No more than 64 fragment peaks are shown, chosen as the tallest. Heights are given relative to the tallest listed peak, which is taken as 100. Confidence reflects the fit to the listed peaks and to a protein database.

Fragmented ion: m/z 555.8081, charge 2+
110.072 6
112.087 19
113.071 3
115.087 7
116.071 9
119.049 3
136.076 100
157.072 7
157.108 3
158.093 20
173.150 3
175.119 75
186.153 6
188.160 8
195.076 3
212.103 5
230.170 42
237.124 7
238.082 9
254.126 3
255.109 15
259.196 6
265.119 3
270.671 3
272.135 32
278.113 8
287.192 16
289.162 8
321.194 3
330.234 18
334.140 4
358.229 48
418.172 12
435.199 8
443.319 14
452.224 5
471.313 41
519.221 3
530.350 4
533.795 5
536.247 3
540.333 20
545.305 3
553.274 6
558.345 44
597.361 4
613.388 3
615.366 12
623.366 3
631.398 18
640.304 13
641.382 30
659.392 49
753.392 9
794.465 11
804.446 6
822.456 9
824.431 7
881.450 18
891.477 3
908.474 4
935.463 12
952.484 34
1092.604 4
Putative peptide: [TMT6plex]-GAISTYNR (0.99)
PTMs: a TMT 6/10/11-plex tag on the N-terminus
Molecular formula: C45[13C]4H80N13[15N]O15
Precursor mass error: -1.4 ppm
Bonds covered: 7 of 7
Protein match: Prostaglandin reductase 1 (PTGR1, Q14914)
Species: Homo sapiens
Measured neutral mass: 1109.602 Da
Order not shown by the fragments: none
Annotation: 136.076 = Y immonium; 175.119 = y1; 659.392 = b5; 358.229 = b2; 558.345 = b4; 230.170 = intact tag; 471.313 = b3; 272.135 = y2-NH3; 641.382 = b5-H2O; 540.333 = b4-H2O; 158.093 = y1-NH3; 112.087 = R-NH3 immonium; 330.234 = a2; 631.398 = a5; 287.192 = b1; 443.319 = a3; 640.304 = y5; 794.465 = a6; 822.456 = b6; 753.392 = y6; 435.199 = y3-NH3; 278.113 = internal YN; 289.162 = y2; 824.431 = y7; 237.124 = internal TY-CO; 804.446 = b6-H2O; 259.196 = a1; 553.274 = y4; 452.224 = y3; 530.350 = a4; 536.247 = y4-NH3; 157.108 = y1-H2O; 265.119 = internal TY

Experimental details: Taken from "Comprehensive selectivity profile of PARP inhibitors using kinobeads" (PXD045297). Sampled organism(s): Homo sapiens. Experimental condition: material: lysate mix of HEK293, K-562, HepG2 cells and placenta; method: kinobeads pull-down, TMT labelled. Peptides were generated by digestion with trypsin.